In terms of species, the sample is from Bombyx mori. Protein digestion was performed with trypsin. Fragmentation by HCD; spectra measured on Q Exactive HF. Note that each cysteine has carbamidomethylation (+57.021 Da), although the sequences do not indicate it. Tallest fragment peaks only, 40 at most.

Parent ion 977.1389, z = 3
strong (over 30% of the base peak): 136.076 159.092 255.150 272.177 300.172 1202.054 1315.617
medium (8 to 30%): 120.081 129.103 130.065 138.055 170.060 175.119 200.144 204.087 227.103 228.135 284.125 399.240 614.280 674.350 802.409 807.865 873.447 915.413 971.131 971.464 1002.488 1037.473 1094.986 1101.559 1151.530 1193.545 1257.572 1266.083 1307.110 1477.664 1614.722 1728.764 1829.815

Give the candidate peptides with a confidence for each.
WLVQTLDMLTNHCSEVEAQEEQIR
Conf.: very strong

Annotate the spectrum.
272.177 is a2, 300.172 is b2, 1315.617 is y22²⁺, 159.092 is imm W, 1202.054 is y20²⁺, 1266.083 is y21²⁺, 1257.572 is b21²⁺, 971.464 is parent-NH3³⁺, 1477.664 is y12, 1002.488 is y8, 1094.986 is y18²⁺, 873.447 is y7, 175.119 is y1, 1151.530 is y19²⁺, 1037.473 is y17²⁺, 1101.559 is y9, 399.240 is b3, 1614.722 is y13, 228.135 is int VQ, 915.413 is y15²⁺, 802.409 is y6, 674.350 is y5, 971.131 is parent-H2O³⁺, 1829.815 is y15, 1728.764 is y14, 1193.545 is y20-NH3²⁺, 807.865 is y13²⁺, 1307.110 is y22-NH3²⁺